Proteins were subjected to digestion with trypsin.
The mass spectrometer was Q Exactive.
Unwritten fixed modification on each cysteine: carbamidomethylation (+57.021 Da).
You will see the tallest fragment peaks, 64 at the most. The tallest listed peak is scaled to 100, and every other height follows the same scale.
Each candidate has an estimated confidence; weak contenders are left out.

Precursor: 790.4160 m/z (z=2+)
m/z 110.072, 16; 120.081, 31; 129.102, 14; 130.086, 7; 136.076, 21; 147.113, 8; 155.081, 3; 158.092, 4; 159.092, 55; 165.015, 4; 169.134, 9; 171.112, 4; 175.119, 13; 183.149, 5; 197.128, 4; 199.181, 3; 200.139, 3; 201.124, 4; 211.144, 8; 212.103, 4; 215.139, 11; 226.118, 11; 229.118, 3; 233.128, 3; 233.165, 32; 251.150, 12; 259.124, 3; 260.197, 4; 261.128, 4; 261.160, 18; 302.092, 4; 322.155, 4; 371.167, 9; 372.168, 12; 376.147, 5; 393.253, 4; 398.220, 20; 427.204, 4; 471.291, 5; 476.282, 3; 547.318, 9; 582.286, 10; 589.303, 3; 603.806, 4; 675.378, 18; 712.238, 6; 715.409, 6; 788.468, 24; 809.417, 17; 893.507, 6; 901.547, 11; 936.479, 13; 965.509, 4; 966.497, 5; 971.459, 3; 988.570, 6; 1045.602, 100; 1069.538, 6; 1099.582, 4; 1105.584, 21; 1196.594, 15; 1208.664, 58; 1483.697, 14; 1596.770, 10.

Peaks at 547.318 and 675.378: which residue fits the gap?
The peaks are 128.060 apart, matching glutamine (Q) with residue mass 128.059.

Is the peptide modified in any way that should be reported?
No, none.

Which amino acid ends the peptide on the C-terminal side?
R (arginine).

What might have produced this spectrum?
ANWYGSLIQASTIR, 99%

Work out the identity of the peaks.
{"175.12": "y1+", "476.28": "y4+", "547.32": "y5+", "675.38": "y6+", "788.47": "y7+", "901.55": "y8+", "988.57": "y9+", "1045.60": "y10+", "1208.66": "y11+", "372.17": "b3+", "158.09": "a2+", "197.13": "internal TI-H2O", "201.12": "internal SL", "215.14": "internal TI", "136.08": "imm Y", "159.09": "imm W"}

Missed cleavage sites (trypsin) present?
No.

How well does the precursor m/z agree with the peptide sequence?
The m/z should be 790.4150 in theory, so the error is +1.3 ppm.

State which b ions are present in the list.
b3.

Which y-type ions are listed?
y1, y4, y5, y6, y7, y8, y9, y10 and y11.